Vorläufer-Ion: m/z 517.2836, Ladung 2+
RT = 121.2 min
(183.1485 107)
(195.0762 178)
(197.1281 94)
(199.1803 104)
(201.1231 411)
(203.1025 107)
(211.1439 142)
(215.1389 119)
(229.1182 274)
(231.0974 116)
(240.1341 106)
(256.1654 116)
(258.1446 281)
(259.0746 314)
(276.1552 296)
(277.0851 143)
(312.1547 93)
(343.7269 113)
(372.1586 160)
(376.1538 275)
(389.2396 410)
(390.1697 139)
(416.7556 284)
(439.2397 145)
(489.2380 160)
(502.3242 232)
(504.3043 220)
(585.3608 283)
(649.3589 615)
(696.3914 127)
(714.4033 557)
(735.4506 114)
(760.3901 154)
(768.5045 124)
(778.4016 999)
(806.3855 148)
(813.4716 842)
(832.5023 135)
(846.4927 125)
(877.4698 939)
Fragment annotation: 201.1231 (internal VE-CO); 229.1182 (internal VE); 256.1654 (b(3)); 258.1446 (y(2)-H2O); 259.0746 (internal EM(ox)-H2O); 276.1552 (y(2)); 277.0851 (internal EM(ox)); 372.1586 (internal EM(ox)L-H2O); 376.1538 (internal VEM(ox)); 389.2396 (y(3)); 390.1697 (internal EM(ox)L); 439.2397 (y(7)++); 489.2380 (internal VEM(ox)L); 502.3242 (y(4)); 585.3608 (y(5)-CH4SO); 649.3589 (y(5)); 714.4033 (y(6)-CH4SO); 760.3901 (y(6)-H2O); 778.4016 (y(6)); 813.4716 (y(7)-CH4SO); 877.4698 (y(7))
Sequence: GVVEM(ox)LLEK (almost certain)
Monoisotopic mass: 1032.5525 Da | Error: +0.1 ppm | Share of listed intensity explained: 75% | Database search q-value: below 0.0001 | Protein: Phenylalanine--tRNA ligase beta subunit (pheT, Q8KEF9) | Location: 628-636 | Taxon: Chlorobaculum tepidum | Neutral mass: 1032.553 Da

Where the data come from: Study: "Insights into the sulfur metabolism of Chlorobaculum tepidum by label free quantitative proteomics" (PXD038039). The sample originates from Chlorobaculum tepidum TLS. Experimental condition: material: whole cell lysate; time: 20 hours post incubation. Digestion: trypsin. The peptide ions were fragmented by HCD.